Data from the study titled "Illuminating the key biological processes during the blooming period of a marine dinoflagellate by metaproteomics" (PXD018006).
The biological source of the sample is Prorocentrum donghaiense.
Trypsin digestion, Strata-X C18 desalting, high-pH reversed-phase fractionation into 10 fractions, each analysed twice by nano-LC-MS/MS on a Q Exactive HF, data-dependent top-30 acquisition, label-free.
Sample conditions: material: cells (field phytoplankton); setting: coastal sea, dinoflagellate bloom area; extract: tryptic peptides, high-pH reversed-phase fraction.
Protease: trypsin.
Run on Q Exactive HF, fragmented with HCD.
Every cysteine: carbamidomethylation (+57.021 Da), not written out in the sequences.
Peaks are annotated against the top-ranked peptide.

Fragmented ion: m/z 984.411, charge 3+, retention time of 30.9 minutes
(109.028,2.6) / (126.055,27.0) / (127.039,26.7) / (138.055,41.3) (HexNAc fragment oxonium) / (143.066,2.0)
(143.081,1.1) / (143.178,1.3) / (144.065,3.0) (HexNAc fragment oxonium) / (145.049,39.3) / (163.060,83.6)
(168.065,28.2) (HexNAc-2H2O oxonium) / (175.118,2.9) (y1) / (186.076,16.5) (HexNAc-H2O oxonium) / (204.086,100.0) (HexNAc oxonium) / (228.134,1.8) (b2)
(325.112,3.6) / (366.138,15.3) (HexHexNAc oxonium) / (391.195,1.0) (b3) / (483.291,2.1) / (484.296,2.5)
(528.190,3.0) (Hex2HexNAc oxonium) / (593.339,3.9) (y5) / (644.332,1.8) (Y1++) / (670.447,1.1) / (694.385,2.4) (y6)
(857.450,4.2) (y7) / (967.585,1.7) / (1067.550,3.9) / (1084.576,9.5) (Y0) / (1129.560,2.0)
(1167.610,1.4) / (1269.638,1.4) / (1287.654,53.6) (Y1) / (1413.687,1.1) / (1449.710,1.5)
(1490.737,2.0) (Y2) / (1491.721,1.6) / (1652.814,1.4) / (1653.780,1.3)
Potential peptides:
#1 LN[Glycan:HexNAc2Hex9]YTGTFIR as its M+2 isotope - strong, 90%
PTMs: an N-glycan of composition HexNAc2Hex9 on N2
Elemental formula: C120H193N15O69
Theoretical neutral mass: 2948.2055 Da
Intensity explained: 58%
Stretches of unproven order: L1-N2, G5-I8